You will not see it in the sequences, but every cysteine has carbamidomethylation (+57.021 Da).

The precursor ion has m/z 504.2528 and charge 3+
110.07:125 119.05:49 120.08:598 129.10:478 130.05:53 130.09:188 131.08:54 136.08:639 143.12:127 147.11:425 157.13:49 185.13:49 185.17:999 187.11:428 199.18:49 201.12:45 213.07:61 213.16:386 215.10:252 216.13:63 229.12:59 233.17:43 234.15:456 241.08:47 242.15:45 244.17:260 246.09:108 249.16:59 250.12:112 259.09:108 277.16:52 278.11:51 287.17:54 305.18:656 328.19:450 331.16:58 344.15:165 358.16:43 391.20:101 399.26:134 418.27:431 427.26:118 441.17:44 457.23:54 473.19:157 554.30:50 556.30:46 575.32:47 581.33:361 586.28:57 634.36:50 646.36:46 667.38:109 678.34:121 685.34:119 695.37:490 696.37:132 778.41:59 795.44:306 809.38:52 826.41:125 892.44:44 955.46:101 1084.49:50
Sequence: LVDVEEMNYLASK
Reliability: confident
Modified residues: none | Molecular formula: C66H107N15O23S | Bonds covered: 11 of 12 | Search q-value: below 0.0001 | Protein match: Long-chain-fatty-acid--CoA ligase 1 (Acsl1, P41216) | Organism: Mus musculus | Order not fixed by the main ion series: L1-V2
Peak assignments: 129.10: y1-H2O | 130.09: y1-NH3 | 136.08: immonium Y | 147.11: y1 | 157.13: int. LA-CO | 185.13: int. LA | 185.17: a2 | 187.11: int. VD-CO | 201.12: y4-NH3^2 | 213.16: b2 | 215.10: int. VD | 216.13: y2-H2O | 229.12: int. VE | 234.15: y2 | 241.08: int. EE-H2O | 246.09: int. MN | 249.16: int. YL-CO | 250.12: int. NY-CO | 259.09: int. EE | 277.16: int. YL | 278.11: int. NY | 287.17: y3-H2O | 305.18: y3 | 328.19: b3 | 344.15: int. DVE | 358.16: int. VEE | 391.20: int. NYL | 399.26: a4 | 418.27: y4 | 427.26: b4 | 473.19: int. DVEE | 556.30: b5 | 581.33: y5 | 678.34: y6-NH3 | 685.34: b6 | 695.37: y6 | 809.38: y7-NH3 | 826.41: y7 | 955.46: y8 | 1084.49: y9

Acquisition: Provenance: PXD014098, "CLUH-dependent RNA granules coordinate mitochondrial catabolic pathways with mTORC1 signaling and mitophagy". The analysed material came from Mus musculus. Conditions of this sample: material: primary hepatocytes; genotype: liver-specific Cluh knockout. Digested with trypsin. Mass spectrometer: Q Exactive. Fragmentation method: HCD.